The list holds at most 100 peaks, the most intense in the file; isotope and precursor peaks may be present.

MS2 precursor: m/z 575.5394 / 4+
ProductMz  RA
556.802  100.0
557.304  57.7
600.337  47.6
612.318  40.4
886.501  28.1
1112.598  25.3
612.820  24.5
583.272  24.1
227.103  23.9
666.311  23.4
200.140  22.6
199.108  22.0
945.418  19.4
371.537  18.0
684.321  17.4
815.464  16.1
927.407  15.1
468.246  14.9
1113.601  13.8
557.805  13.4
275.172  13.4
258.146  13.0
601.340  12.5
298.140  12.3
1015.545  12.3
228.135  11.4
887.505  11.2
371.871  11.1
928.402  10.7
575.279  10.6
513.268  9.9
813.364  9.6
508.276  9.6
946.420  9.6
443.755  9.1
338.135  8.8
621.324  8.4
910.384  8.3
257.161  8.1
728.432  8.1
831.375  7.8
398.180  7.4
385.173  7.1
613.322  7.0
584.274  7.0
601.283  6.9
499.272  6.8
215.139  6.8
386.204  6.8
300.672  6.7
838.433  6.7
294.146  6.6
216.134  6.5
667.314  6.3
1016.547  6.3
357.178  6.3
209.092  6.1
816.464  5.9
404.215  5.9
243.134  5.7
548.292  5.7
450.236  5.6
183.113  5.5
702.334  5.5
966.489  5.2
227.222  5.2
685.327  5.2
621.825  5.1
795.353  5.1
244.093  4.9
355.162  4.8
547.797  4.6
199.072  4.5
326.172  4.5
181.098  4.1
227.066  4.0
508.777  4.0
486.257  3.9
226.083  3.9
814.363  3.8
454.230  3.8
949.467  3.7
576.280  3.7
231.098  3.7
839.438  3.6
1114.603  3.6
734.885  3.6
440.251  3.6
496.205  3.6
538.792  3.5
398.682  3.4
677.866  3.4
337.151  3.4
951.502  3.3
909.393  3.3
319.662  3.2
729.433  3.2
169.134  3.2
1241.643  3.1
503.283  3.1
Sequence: EDKLDTENIEPEASKPVEQK
Conf.: 99%
Also possible: none in contention
Modified residues: none | Formula: C97H159N25O39 | Precursor mass error: +2.5 ppm | Matched intensity: 85% | Backbone bonds with an ion: 15 of 19 | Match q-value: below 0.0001 | From protein: Eukaryotic translation initiation factor 4 gamma 1a isoform X1 (eif4g1a, A0A8M3B020) | Residues: 608-627 | Protein's organism: Danio rerio | Precursor neutral mass: 2298.128 Da
Fragment ions:
199.108	internal-EP-28
200.140	internal-NI-28
209.092	internal-EP-18
215.139	internal-IE-28
216.134	internal-SK
226.083	internal-EN-18
227.066	b(2)-18
227.103	internal-EP
228.135	internal-NI
231.098	internal-TE
243.134	internal-IE
244.093	internal-EN
257.161	y(2)-18
258.146	y(2)-17
275.172	y(2)
298.140	internal-PEA
300.672	y(5)^2+
326.172	internal-PVE
355.162	b(3)-18
357.178	internal-ENI
371.537	y(10)^3+
371.871	y(10)^3+ iso1
385.173	internal-PEAS
386.204	y(3)-18
404.215	y(3)
443.755	y(8)^2+
454.230	internal-NIEP
468.246	b(4)-18
486.257	b(4)
499.272	y(9)-18^2+
503.283	y(4)
508.276	y(9)^2+
508.777	y(9)^2+ iso1
513.268	internal-PEASK
547.797	y(10)-18^2+
548.292	y(10)-17^2+
556.802	y(10)^2+
557.304	y(10)^2+ iso1
557.805	y(10)^2+ iso2
583.272	b(5)-18
584.274	b(5)-18 iso1
600.337	y(5)
601.283	b(5)
601.340	y(5) iso1
612.318	y(11)-18^2+
612.820	y(11)-18^2+ iso1
613.322	y(11)-18^2+ iso2
621.324	y(11)^2+
621.825	y(11)^2+ iso1
677.866	y(12)^2+
684.321	b(6)-18
685.327	b(6)-18 iso1
702.334	b(6)
728.432	y(6)
729.433	y(6) iso1
734.885	y(13)^2+
813.364	b(7)-18
814.363	b(7)-18 iso1
815.464	y(7)
816.464	y(7) iso1
831.375	b(7)
886.501	y(8)
887.505	y(8) iso1
927.407	b(8)-18
945.418	b(8)
946.420	b(8) iso1
1015.545	y(9)
1016.547	y(9) iso1
1112.598	y(10)
1113.601	y(10) iso1
1114.603	y(10) iso2
1241.643	y(11)

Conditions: The biological source of the sample is Danio rerio. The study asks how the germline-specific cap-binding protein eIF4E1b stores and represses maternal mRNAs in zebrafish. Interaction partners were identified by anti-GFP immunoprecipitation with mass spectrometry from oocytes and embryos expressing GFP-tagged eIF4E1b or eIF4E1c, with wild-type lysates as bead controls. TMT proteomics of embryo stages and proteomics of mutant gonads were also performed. The protease here was trypsin. Fragmentation used: HCD.